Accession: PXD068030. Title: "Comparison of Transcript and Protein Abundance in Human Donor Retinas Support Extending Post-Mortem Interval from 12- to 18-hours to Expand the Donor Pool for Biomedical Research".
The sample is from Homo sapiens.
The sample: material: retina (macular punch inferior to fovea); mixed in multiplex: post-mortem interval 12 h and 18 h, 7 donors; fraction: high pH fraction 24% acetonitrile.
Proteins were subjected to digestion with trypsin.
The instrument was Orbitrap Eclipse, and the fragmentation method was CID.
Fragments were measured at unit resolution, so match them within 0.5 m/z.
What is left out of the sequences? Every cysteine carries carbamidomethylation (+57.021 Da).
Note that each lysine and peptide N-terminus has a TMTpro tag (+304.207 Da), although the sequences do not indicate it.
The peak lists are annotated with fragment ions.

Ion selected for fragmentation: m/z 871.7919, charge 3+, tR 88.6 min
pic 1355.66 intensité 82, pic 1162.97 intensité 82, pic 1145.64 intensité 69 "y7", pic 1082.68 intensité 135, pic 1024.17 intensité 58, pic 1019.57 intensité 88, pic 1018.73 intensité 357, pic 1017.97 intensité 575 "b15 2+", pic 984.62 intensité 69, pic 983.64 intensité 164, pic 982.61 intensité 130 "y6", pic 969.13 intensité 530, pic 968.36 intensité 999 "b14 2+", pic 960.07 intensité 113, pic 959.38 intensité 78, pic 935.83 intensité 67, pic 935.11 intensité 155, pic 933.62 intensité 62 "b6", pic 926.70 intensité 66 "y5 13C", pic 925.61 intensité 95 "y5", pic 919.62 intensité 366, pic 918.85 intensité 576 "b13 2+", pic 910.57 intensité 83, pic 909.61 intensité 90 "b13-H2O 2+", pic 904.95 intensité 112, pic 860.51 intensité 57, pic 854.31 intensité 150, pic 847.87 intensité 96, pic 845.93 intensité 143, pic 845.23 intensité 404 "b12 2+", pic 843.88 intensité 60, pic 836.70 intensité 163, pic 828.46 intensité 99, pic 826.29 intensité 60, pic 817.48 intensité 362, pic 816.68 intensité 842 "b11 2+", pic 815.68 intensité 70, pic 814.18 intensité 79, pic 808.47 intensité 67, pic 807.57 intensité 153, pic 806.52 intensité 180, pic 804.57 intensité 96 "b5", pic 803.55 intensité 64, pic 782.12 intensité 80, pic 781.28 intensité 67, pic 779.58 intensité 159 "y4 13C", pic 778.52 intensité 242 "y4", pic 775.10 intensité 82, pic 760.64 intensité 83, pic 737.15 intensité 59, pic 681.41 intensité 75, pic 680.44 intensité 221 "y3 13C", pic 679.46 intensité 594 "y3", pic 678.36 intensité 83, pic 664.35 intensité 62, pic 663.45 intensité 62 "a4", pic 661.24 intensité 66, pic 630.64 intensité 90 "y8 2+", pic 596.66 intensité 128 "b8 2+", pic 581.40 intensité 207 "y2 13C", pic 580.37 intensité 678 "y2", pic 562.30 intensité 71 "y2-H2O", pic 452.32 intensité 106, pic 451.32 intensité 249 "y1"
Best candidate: SLADIEEEYNYGFVVEK - very strong, 99%
Calculated mass: 2612.3507 Da | Share of listed intensity explained: 57% | Bonds covered: 11 of 16 | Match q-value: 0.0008 | From protein: Multivesicular body subunit 12A (MVB12A, Q96EY5) | Position in protein: 246-262 | Protein's organism: Homo sapiens | Precursor neutral mass: 2612.354 Da